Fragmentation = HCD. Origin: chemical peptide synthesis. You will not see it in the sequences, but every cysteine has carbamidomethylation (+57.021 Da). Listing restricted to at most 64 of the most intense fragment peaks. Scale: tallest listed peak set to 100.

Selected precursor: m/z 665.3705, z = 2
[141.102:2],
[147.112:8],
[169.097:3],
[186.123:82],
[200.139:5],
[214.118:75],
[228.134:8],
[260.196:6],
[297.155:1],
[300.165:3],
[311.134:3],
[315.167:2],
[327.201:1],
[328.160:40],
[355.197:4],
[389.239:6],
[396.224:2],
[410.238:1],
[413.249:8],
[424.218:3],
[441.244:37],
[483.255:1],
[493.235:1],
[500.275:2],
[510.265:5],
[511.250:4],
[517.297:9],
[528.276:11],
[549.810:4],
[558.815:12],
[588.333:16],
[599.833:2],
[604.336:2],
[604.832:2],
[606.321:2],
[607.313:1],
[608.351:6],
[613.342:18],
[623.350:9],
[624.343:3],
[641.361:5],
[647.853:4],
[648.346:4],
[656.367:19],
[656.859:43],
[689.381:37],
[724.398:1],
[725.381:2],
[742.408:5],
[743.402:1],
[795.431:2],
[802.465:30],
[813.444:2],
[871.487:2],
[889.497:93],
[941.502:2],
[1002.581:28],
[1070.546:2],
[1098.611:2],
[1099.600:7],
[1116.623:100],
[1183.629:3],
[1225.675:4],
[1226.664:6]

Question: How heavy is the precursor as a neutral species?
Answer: Computed: 1328.726 Da. Method: (m/z − 1.00728) × 2.

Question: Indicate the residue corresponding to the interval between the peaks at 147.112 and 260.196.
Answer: The gap comes to 113.084. The residue that fits is leucine or isoleucine (L/I), residue mass 113.084.

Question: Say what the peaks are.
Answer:
147.112,y1 +K
260.196,y2 +L
389.239,y3 +E
517.297,y4 +Q
588.333,y5 +A
689.381,y6 +T
802.465,y7 +L
889.497,y8 +S
1002.581,y9 +L
1116.623,y10 +N
558.815,y10++
608.351,y11++ +V
214.118,b2 +NV
328.160,b3 +N
441.244,b4 +L
528.276,b5 +S
641.361,b6 +L
742.408,b7 +T
813.444,b8 +A
941.502,b9 +Q
1070.546,b10 +E
1183.629,b11 +L
500.275,y4-NH3
871.487,y8-H2O
1098.611,y10-H2O
1099.600,y10-NH3
549.810,y10-H2O++
599.833,y11-NH3++
311.134,b3-NH3
424.218,b4-NH3
510.265,b5-H2O
511.250,b5-NH3
623.350,b6-H2O
724.398,b7-H2O
725.381,b7-NH3
795.431,b8-H2O
186.123,a2
300.165,a3
413.249,a4
656.367,precursor-H2O++
656.859,precursor-NH3++
200.139,internal NL-CO
228.134,internal NL
297.155,internal NLS-H2O
315.167,internal NLS
327.201,internal VNL

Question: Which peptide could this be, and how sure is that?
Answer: NVNLSLTAQELK
Est. probability: 99%